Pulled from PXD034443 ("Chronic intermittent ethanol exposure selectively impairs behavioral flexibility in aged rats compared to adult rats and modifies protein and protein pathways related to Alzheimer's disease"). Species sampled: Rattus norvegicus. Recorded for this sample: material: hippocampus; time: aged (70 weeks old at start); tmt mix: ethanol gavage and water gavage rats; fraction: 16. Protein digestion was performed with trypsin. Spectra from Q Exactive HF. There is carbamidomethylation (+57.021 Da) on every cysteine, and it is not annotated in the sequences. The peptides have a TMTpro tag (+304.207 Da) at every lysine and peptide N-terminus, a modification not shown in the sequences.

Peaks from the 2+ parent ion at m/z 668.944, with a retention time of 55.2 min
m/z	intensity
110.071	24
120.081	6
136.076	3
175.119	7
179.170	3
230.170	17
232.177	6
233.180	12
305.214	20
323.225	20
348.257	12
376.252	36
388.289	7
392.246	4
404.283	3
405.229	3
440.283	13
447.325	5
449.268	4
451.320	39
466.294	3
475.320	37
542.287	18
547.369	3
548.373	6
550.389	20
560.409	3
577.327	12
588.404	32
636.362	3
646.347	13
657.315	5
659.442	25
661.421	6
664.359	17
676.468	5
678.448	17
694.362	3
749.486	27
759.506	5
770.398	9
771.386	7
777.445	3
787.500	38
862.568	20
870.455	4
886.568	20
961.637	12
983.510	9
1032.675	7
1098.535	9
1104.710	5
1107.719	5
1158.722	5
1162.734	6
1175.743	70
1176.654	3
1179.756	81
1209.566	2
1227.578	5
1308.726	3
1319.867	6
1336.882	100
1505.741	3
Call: AVLAQVK
Confidence in the match: very high
Formula: C49[13C]14H111N11[15N]4O15; Calculated monoisotopic mass: 1335.8735 Da; Cleavages seen: 6 of 6; Order not fixed by the main ion series: none
Fragment assignments: 1336.882 [prec], 451.320 [y1], 787.500 [b5], 475.320 [b2], 376.252 [b1], 588.404 [b3], 749.486 [y4], 659.442 [b4], 862.568 [y5], 886.568 [b6], 305.214 [intact tag], 550.389 [y2], 678.448 [y3], 348.257 [a1], 961.637 [y6], 661.421 [y3-17], 447.325 [a2], 759.506 [a5], 560.409 [a3]